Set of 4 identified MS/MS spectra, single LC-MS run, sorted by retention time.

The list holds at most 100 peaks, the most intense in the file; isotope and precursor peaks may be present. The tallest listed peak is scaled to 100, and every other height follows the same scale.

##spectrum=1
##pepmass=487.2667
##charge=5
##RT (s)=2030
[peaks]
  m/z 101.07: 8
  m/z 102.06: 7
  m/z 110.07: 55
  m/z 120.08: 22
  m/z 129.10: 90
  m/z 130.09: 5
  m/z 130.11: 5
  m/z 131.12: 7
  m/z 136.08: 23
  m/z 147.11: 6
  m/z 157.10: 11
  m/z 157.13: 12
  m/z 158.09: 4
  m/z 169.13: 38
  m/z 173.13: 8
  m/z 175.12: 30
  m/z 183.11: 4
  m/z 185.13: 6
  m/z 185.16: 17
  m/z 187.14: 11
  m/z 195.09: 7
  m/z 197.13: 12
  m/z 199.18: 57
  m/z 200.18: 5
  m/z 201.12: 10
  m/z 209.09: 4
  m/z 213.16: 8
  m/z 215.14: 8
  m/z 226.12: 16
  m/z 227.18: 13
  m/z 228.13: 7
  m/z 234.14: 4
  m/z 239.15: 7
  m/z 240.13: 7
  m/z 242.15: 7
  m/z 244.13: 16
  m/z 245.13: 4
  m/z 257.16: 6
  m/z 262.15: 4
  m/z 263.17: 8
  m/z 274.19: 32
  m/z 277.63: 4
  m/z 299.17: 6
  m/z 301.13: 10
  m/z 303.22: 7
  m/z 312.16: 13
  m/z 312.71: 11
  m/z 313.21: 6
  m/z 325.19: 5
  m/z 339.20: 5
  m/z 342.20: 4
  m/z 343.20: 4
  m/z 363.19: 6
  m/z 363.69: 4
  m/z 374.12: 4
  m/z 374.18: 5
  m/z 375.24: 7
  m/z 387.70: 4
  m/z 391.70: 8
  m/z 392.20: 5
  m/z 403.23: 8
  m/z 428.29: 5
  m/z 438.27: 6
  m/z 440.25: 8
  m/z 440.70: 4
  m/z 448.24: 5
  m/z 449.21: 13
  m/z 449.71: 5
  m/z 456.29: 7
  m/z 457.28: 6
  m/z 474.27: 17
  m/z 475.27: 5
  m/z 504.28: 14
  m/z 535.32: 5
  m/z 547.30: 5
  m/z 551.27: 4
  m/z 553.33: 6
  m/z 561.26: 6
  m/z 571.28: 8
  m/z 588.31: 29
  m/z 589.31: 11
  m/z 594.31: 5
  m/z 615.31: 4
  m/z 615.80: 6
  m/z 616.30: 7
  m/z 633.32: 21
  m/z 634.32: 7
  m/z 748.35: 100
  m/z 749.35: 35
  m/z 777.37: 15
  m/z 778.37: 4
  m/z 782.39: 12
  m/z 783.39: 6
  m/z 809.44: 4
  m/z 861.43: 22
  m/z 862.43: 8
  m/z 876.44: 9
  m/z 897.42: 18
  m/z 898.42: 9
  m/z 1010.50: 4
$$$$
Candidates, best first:
- PVDKIVLQKYHTIN(deam)GHNAEVR, confident, 99%
Elemental formula: C108H174N32O32
Precursor error: -0.0 ppm
Bond coverage: 14 of 20
Neutral mass: 2431.297 Da
Matched peaks: 101.07 immonium Q; 102.06 immonium E; 110.07 immonium H; 136.08 immonium Y; 158.09 y1-NH3; 169.13 a2; 175.12 y1; 197.13 b2; 257.16 y2-NH3; 274.19 y2; 312.16 b3; 363.19 y6(2+); 363.69 y6(2+) M+1; 391.70 y7(2+); 392.20 y7(2+) M+1; 403.23 y3; 438.27 b8-H2O(2+); 440.25 b4; 440.70 y8-NH3(2+); 449.21 y8(2+); 449.71 y8(2+) M+1; 474.27 y4; 475.27 y4 M+1; 535.32 b5-H2O; 553.33 b5; 571.28 y5-NH3; 588.31 y5; 589.31 y5 M+1; 594.31 y15(3+); 615.80 y11-H2O(2+); 616.30 y11-NH3(2+); 782.39 y7; 783.39 y7 M+1; 897.42 y8; 898.42 y8 M+1; 1010.50 y9

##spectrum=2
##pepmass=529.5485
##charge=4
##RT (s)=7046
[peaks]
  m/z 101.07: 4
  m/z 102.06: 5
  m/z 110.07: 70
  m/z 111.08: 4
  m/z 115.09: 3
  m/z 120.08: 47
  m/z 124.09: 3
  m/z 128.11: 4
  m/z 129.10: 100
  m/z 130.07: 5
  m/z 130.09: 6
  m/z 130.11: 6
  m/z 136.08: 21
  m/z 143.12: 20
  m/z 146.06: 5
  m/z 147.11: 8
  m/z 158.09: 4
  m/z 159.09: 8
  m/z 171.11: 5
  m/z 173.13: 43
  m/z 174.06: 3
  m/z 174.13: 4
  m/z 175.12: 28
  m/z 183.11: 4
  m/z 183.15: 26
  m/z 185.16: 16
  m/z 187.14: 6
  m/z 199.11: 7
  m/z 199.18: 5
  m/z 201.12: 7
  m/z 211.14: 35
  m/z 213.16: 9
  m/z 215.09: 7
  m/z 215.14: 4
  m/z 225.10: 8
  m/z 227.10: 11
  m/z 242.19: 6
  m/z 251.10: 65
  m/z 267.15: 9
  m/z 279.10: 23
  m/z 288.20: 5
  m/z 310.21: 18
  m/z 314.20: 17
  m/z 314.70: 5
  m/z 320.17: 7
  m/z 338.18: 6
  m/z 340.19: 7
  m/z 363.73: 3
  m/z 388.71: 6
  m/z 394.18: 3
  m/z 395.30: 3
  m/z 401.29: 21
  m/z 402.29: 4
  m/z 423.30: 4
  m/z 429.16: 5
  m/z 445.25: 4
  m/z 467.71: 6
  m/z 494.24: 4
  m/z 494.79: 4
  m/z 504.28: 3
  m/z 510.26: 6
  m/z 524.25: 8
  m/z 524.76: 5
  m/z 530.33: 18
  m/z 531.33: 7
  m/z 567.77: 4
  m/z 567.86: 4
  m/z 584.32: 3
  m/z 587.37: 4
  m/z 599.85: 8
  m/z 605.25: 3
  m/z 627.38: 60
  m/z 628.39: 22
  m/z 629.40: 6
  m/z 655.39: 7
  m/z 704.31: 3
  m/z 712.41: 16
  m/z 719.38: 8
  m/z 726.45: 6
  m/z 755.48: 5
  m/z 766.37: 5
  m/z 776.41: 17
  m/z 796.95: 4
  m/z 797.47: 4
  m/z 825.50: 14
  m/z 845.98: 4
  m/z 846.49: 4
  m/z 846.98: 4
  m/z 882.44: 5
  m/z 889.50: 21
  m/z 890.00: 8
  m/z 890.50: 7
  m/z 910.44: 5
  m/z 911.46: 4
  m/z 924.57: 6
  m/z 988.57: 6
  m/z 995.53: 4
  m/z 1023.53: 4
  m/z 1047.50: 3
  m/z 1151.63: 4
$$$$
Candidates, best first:
- SIHSSGFRDFLLKPELLR, confident, 99%
Elemental formula: C97H155N27O26
Precursor error: +0.6 ppm
Bond coverage: 10 of 17
Neutral mass: 2114.165 Da
Matched peaks: 102.06 immonium E; 110.07 immonium H; 111.08 immonium H M+1; 120.08 immonium F; 158.09 y1-NH3; 173.13 a2; 174.13 a2 M+1; 175.12 y1; 183.11 b2-H2O; 201.12 b2; 288.20 y2; 314.20 y5(2+); 314.70 y5(2+) M+1; 320.17 b3-H2O; 338.18 b3; 340.19 internal-PEL; 401.29 y3; 402.29 y3 M+1; 494.24 b9(2+); 567.77 b10(2+); 627.38 y5; 628.39 y5 M+1; 755.48 y6; 845.98 y14(2+); 846.49 y14(2+) M+1; 846.98 y14(2+) M+2; 889.50 y15(2+); 890.00 y15(2+) M+1; 890.50 y15(2+) M+2

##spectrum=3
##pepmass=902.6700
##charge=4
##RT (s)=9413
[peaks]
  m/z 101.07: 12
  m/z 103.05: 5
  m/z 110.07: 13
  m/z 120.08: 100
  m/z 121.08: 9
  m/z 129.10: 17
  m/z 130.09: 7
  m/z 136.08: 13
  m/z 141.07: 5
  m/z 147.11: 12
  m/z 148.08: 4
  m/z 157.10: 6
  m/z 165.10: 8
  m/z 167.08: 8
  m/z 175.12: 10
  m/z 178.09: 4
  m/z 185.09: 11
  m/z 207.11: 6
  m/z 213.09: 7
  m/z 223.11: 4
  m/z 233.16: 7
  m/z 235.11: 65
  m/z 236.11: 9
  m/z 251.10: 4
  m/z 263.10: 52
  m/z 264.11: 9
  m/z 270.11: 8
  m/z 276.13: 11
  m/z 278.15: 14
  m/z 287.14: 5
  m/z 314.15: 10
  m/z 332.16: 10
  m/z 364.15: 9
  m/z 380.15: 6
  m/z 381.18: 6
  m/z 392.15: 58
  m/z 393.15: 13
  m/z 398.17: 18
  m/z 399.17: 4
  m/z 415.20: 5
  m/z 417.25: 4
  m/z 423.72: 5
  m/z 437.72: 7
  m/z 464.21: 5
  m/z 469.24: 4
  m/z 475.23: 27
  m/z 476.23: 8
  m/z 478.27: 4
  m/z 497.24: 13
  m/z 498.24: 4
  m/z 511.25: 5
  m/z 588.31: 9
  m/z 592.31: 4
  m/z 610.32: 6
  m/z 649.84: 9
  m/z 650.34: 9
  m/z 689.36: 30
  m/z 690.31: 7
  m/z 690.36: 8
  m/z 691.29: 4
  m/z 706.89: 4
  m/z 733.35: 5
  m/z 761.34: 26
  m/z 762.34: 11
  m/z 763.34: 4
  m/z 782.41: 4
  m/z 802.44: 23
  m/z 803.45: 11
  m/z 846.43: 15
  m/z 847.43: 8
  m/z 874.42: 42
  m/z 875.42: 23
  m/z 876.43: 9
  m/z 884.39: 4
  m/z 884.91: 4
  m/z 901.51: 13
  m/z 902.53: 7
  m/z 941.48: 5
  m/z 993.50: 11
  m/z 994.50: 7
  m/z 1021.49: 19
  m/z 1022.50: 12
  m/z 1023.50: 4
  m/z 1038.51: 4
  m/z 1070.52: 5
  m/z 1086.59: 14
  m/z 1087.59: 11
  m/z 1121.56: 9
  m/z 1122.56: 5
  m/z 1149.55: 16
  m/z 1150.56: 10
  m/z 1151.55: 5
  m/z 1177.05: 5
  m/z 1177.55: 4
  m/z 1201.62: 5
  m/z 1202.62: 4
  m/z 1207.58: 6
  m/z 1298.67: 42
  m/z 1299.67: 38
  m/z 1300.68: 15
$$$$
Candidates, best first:
- FRC(cam)PEALFQPC(cam)FLGMESC(cam)GIHETTFNSIMK, probable, 90%
Elemental formula: C158H239N41O46S5
Precursor error: +7.8 ppm
Bond coverage: 14 of 29
Neutral mass: 3606.651 Da
Matched peaks: 101.07 immonium Q; 110.07 immonium H; 120.08 immonium F; 121.08 immonium F M+1; 129.10 y1-H2O; 130.09 y1-NH3; 147.11 y1; 278.15 y2; 381.18 b6(2+); 437.72 b7(2+); 464.21 b3; 478.27 y4; 511.25 b8(2+); 592.31 y5; 689.36 y12(2+); 690.31 b5; 733.35 a6; 761.34 b6; 762.34 b6 M+1; 763.34 b6 M+2; 846.43 a7; 847.43 a7 M+1; 874.42 b7; 875.42 b7 M+1; 876.43 b7 M+2; 941.48 y8; 993.50 a8; 994.50 a8 M+1; 1021.49 b8; 1022.50 b8 M+1; 1023.50 b8 M+2; 1070.52 y9; 1121.56 a9; 1122.56 a9 M+1; 1149.55 b9; 1150.56 b9 M+1; 1151.55 b9 M+2; 1207.58 y10

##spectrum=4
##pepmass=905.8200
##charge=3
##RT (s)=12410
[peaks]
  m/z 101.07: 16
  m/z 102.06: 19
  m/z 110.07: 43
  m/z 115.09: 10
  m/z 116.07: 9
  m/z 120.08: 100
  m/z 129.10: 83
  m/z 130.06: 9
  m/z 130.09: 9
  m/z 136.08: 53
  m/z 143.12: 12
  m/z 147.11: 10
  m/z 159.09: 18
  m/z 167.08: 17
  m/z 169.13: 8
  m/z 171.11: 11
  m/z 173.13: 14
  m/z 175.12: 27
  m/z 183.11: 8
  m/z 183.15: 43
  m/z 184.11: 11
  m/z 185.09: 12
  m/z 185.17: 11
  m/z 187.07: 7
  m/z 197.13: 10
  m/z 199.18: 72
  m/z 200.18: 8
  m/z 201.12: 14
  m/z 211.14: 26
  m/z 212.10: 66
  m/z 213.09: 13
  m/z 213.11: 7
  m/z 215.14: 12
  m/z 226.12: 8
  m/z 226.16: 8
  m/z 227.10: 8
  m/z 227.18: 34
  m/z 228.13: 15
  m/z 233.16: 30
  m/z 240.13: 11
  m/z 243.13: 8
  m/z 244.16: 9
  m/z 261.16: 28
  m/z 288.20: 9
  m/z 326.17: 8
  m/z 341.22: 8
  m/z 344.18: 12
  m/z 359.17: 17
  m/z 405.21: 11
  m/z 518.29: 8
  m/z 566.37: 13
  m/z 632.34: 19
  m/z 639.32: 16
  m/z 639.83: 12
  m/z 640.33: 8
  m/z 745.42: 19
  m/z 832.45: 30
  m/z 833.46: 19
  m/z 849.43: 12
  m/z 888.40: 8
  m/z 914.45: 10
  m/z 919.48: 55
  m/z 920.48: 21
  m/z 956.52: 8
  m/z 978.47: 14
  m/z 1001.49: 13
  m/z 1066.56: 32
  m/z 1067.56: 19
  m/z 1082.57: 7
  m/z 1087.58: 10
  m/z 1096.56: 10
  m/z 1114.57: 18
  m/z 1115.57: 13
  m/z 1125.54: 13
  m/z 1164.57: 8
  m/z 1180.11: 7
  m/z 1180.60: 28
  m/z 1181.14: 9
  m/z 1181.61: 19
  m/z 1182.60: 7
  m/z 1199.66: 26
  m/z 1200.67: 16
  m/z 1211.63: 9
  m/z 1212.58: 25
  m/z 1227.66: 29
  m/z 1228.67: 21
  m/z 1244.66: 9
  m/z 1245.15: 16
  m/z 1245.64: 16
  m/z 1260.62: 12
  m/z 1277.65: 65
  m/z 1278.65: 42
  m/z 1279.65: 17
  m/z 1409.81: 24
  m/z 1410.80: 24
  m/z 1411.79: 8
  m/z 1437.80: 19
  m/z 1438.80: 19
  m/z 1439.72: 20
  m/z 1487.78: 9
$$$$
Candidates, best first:
- LLEGEESRISLPLPNFSSLNLRET picked at isotope +1, probable, 90%
Elemental formula: C119H196N32O40
Bond coverage: 14 of 23
Neutral mass: 2714.438 Da (M+1 peak)
Matched peaks: 102.06 y1-H2O; 120.08 immonium F; 199.18 a2; 200.18 a2 M+1; 227.18 b2; 341.22 internal-LNL; 359.17 internal-PNF; 405.21 y3; 518.29 y4; 632.34 y5; 639.32 y11(2+); 639.83 y11(2+) M+1; 640.33 y11(2+) M+2; 745.42 y6; 832.45 y7; 833.46 y7 M+1; 914.45 b8; 919.48 y8; 920.48 y8 M+1; 1066.56 y9; 1067.56 y9 M+1; 1096.56 b10-H2O; 1114.57 b10; 1115.57 b10 M+1; 1180.11 y21(2+); 1180.60 y10; 1181.61 y10 M+1; 1199.66 a11; 1200.67 a11 M+1; 1227.66 b11; 1228.67 b11 M+1; 1244.66 y22(2+); 1260.62 y11-NH3; 1277.65 y11; 1278.65 y11 M+1; 1279.65 y11 M+2; 1437.80 b13; 1438.80 b13 M+1; 1487.78 y13

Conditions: The specimen is from Homo sapiens. The sample: material: peripheral blood mononuclear cells; treatment: untreated control; extract: nuclear proteins; method: Q Exactive LC-MS/MS. Fragmentation was carried out by HCD.